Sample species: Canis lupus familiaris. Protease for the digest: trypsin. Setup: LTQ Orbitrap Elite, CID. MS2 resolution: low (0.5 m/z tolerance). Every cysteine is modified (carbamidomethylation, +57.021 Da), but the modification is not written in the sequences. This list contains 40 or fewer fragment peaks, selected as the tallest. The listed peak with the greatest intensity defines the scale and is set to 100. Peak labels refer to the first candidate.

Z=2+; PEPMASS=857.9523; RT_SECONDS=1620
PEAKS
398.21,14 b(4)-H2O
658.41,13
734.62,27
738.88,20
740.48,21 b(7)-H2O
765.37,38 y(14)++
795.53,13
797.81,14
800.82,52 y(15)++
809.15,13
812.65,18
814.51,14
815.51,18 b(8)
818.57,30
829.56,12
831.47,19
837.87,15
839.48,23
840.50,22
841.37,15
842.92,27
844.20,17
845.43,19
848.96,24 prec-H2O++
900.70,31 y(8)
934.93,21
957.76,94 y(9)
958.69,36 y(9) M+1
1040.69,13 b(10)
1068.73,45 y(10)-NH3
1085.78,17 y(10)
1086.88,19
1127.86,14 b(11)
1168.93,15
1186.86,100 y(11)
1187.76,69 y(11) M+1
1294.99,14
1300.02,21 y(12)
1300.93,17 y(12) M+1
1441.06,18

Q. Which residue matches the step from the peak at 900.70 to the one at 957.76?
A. The two peaks differ by 57.06; this matches glycine (G), residue mass 57.02.

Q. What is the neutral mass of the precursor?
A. 1713.890 Da [(m/z − 1.00728) × 2].

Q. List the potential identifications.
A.
- DATQITQGPQSAIEKK, 0.99

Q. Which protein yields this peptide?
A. Neural cell adhesion molecule L1 (L1CAM, A0A8P0TCY1), residues 691 to 706.

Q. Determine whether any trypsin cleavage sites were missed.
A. missed=1; after K15.